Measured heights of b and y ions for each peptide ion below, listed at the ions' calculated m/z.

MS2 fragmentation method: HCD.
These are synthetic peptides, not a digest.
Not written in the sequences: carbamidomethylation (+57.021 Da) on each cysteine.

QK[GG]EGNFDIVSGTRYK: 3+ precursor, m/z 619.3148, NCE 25
m/z = 147.113 y = 2 id = y1
m/z = 310.176 y = 2 id = y2
m/z = 312.677 y = 1 id = y5(2+)
m/z = 356.193 y = 15 id = y6(2+)
m/z = 371.204 y = 3 id = b2
m/z = 405.727 y = 22 id = y7(2+)
m/z = 462.269 y = 15 id = y8(2+)
m/z = 466.277 y = 2 id = y3
m/z = 467.207 y = 16 id = b7(2+)
m/z = 500.246 y = 3 id = b3
m/z = 519.783 y = 3 id = y9(2+)
m/z = 523.749 y = 11 id = b8(2+)
m/z = 567.325 y = 4 id = y4
m/z = 573.283 y = 2 id = b9(2+)
m/z = 593.317 y = 3 id = y10(2+)
m/z = 616.799 y = 1 id = b10(2+)
m/z = 624.346 y = 31 id = y5
m/z = 650.338 y = 2 id = y11(2+)
m/z = 671.311 y = 2 id = b5
m/z = 678.849 y = 20 id = y12(2+)
m/z = 711.378 y = 100 id = y6
m/z = 743.370 y = 33 id = y13(2+)
m/z = 810.447 y = 53 id = y7
m/z = 818.379 y = 2 id = b6
m/z = 855.416 y = 2 id = b14(2+)
m/z = 864.439 y = 4 id = y14(2+)
m/z = 923.531 y = 9 id = y8
m/z = 933.406 y = 23 id = b7
m/z = 1038.558 y = 4 id = y9
m/z = 1046.490 y = 13 id = b8

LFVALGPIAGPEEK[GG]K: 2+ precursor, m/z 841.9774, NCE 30
m/z = 147.113 y = 10 id = y1
m/z = 261.160 y = 64 id = b2
m/z = 360.228 y = 41 id = b3
m/z = 389.251 y = 8 id = y2
m/z = 431.265 y = 41 id = b4
m/z = 570.306 y = 12 id = y10(2+)
m/z = 662.367 y = 7 id = y12(2+)
m/z = 744.389 y = 16 id = y5
m/z = 801.410 y = 46 id = y6
m/z = 872.447 y = 36 id = y7
m/z = 1082.584 y = 68 id = y9
m/z = 1139.605 y = 100 id = y10
m/z = 1252.690 y = 24 id = y11
m/z = 1323.727 y = 16 id = y12
m/z = 1422.795 y = 8 id = y13

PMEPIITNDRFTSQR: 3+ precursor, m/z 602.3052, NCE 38
m/z = 175.119 y = 21 id = y1
m/z = 229.101 y = 35 id = b2
m/z = 303.178 y = 2 id = y2
m/z = 358.143 y = 14 id = b3
m/z = 390.210 y = 3 id = y3
m/z = 397.717 y = 19 id = y6(2+)
m/z = 455.230 y = 1 id = y7(2+)
m/z = 491.257 y = 4 id = y4
m/z = 512.252 y = 3 id = y8(2+)
m/z = 562.776 y = 11 id = y9(2+)
m/z = 619.318 y = 17 id = y10(2+)
m/z = 638.326 y = 8 id = y5
m/z = 675.860 y = 11 id = y11(2+)
m/z = 724.386 y = 100 id = y12(2+)
m/z = 788.908 y = 27 id = y13(2+)
m/z = 794.427 y = 5 id = y6
m/z = 854.428 y = 24 id = y14(2+)

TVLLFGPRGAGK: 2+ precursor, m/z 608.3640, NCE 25
m/z = 147.113 y = 3 id = y1
m/z = 201.123 y = 58 id = b2
m/z = 204.134 y = 5 id = y2
m/z = 314.207 y = 71 id = b3
m/z = 332.193 y = 2 id = y4
m/z = 395.222 y = 6 id = y8(2+)
m/z = 427.292 y = 23 id = b4
m/z = 451.764 y = 19 id = y9(2+)
m/z = 508.306 y = 100 id = y10(2+)
m/z = 557.840 y = 6 id = y11(2+)
m/z = 574.360 y = 5 id = b5
m/z = 585.347 y = 16 id = y6
m/z = 631.381 y = 2 id = b6
m/z = 642.368 y = 61 id = y7
m/z = 789.437 y = 71 id = y8
m/z = 884.535 y = 2 id = b8
m/z = 902.521 y = 31 id = y9
m/z = 1012.594 y = 4 id = b10
m/z = 1015.605 y = 29 id = y10
m/z = 1069.615 y = 3 id = b11

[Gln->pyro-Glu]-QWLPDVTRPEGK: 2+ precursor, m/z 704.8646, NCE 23
m/z = 147.113 y = 1 id = y1
m/z = 204.134 y = 7 id = y2
m/z = 298.119 y = 4 id = b2
m/z = 393.727 y = 2 id = y7(2+)
m/z = 411.203 y = 10 id = b3
m/z = 430.230 y = 6 id = y4
m/z = 499.767 y = 100 id = y9(2+)
m/z = 556.309 y = 11 id = y10(2+)
m/z = 586.331 y = 4 id = y5
m/z = 623.282 y = 2 id = b5
m/z = 687.378 y = 10 id = y6
m/z = 722.351 y = 1 id = b6
m/z = 786.447 y = 6 id = y7
m/z = 901.474 y = 3 id = y8
m/z = 979.500 y = 4 id = b8
m/z = 998.527 y = 28 id = y9
m/z = 1205.595 y = 4 id = b10

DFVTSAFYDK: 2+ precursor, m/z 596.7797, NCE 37
m/z = 147.113 y = 24 id = y1
m/z = 262.140 y = 42 id = y2
m/z = 263.103 y = 100 id = b2
m/z = 362.171 y = 8 id = b3
m/z = 425.203 y = 53 id = y3
m/z = 572.271 y = 34 id = y4
m/z = 643.309 y = 18 id = y5
m/z = 730.341 y = 34 id = y6
m/z = 831.388 y = 55 id = y7
m/z = 930.457 y = 24 id = y8

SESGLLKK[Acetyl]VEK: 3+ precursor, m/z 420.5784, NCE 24
m/z = 147.113 y = 3 id = y1
m/z = 217.082 y = 14 id = b2
m/z = 276.155 y = 2 id = y2
m/z = 337.216 y = 1 id = y5(2+)
m/z = 393.758 y = 3 id = y6(2+)
m/z = 450.300 y = 2 id = y7(2+)
m/z = 478.811 y = 10 id = y8(2+)
m/z = 522.327 y = 100 id = y9(2+)
m/z = 545.329 y = 4 id = y4
m/z = 586.848 y = 15 id = y10(2+)
m/z = 673.424 y = 4 id = y5
m/z = 786.508 y = 4 id = y6

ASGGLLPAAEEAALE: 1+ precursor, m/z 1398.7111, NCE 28
m/z = 261.145 y = 2 id = y2
m/z = 273.119 y = 2 id = b4
m/z = 386.203 y = 18 id = b5
m/z = 403.219 y = 1 id = y4
m/z = 499.287 y = 31 id = b6
m/z = 532.261 y = 2 id = y5
m/z = 596.340 y = 8 id = b7
m/z = 661.304 y = 2 id = y6
m/z = 667.377 y = 20 id = b8
m/z = 732.341 y = 2 id = y7
m/z = 738.414 y = 28 id = b9
m/z = 867.457 y = 20 id = b10
m/z = 900.431 y = 100 id = y9
m/z = 996.500 y = 21 id = b11
m/z = 1013.515 y = 11 id = y10
m/z = 1067.537 y = 27 id = b12
m/z = 1138.574 y = 44 id = b13
m/z = 1240.642 y = 2 id = y13
m/z = 1251.658 y = 15 id = b14

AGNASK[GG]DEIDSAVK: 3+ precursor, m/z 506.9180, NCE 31
m/z = 129.066 y = 27 id = b2
m/z = 147.113 y = 23 id = y1
m/z = 243.109 y = 35 id = b3
m/z = 246.181 y = 18 id = y2
m/z = 314.146 y = 14 id = b4
m/z = 317.218 y = 9 id = y3
m/z = 404.250 y = 35 id = y4
m/z = 519.277 y = 100 id = y5
m/z = 559.788 y = 20 id = y9(2+)
m/z = 603.304 y = 34 id = y10(2+)
m/z = 632.361 y = 53 id = y6
m/z = 638.823 y = 23 id = y11(2+)
m/z = 643.316 y = 5 id = b6
m/z = 695.844 y = 18 id = y12(2+)
m/z = 724.355 y = 22 id = y13(2+)
m/z = 758.343 y = 6 id = b7
m/z = 761.404 y = 26 id = y7
m/z = 876.431 y = 67 id = y8
m/z = 887.385 y = 13 id = b8
m/z = 1118.569 y = 7 id = y9

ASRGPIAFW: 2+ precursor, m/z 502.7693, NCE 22
m/z = 205.097 y = 100 id = y1
m/z = 315.178 y = 2 id = b3
m/z = 327.190 y = 4 id = b7(2+)
m/z = 352.166 y = 47 id = y2
m/z = 400.724 y = 18 id = b8(2+)
m/z = 423.203 y = 6 id = y3
m/z = 582.336 y = 19 id = b6
m/z = 653.373 y = 46 id = b7
m/z = 800.441 y = 74 id = b8

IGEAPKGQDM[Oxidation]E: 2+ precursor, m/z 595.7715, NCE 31
m/z = 148.060 y = 28 id = y1
m/z = 171.113 y = 47 id = b2
m/z = 295.096 y = 18 id = y2
m/z = 300.155 y = 47 id = b3
m/z = 371.193 y = 31 id = b4
m/z = 410.123 y = 10 id = y3
m/z = 410.679 y = 10 id = y7(2+)
m/z = 446.197 y = 3 id = y8(2+)
m/z = 448.727 y = 16 id = b9(2+)
m/z = 539.229 y = 2 id = y10(2+)
m/z = 653.362 y = 2 id = b7
m/z = 723.298 y = 6 id = y6
m/z = 781.420 y = 10 id = b8
m/z = 820.351 y = 100 id = y7
m/z = 891.388 y = 32 id = y8
m/z = 896.447 y = 27 id = b9
m/z = 1020.430 y = 10 id = y9
m/z = 1043.483 y = 4 id = b10
m/z = 1077.452 y = 43 id = y10

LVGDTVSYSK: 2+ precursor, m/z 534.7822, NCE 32
m/z = 147.113 y = 3 id = y1
m/z = 213.160 y = 39 id = b2
m/z = 234.145 y = 11 id = y2
m/z = 270.181 y = 3 id = b3
m/z = 385.208 y = 1 id = b4
m/z = 397.208 y = 13 id = y3
m/z = 478.240 y = 1 id = y9(2+)
m/z = 484.240 y = 27 id = y4
m/z = 583.309 y = 6 id = y5
m/z = 684.356 y = 14 id = y6
m/z = 799.383 y = 5 id = y7
m/z = 856.405 y = 100 id = y8
m/z = 955.473 y = 15 id = y9

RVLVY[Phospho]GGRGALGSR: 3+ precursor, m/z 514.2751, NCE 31
m/z = 175.119 y = 24 id = y1
m/z = 256.177 y = 31 id = b2
m/z = 262.151 y = 2 id = y2
m/z = 319.172 y = 21 id = y3
m/z = 356.183 y = 3 id = b5(2+)
m/z = 358.712 y = 9 id = y7(2+)
m/z = 369.261 y = 17 id = b3
m/z = 415.733 y = 8 id = y9(2+)
m/z = 432.257 y = 19 id = y4
m/z = 468.329 y = 23 id = b4
m/z = 491.255 y = 41 id = b8(2+)
m/z = 503.294 y = 8 id = y5
m/z = 519.766 y = 10 id = b9(2+)
m/z = 537.248 y = 13 id = y10(2+)
m/z = 555.284 y = 20 id = b10(2+)
m/z = 560.315 y = 51 id = y6
m/z = 586.782 y = 25 id = y11(2+)
m/z = 611.826 y = 21 id = b11(2+)
m/z = 640.337 y = 31 id = b12(2+)
m/z = 643.324 y = 100 id = y12(2+)
m/z = 683.853 y = 23 id = b13(2+)
m/z = 692.858 y = 69 id = y13(2+)
m/z = 711.359 y = 9 id = b5
m/z = 768.380 y = 8 id = b6
m/z = 825.402 y = 12 id = b7
m/z = 1073.489 y = 3 id = y10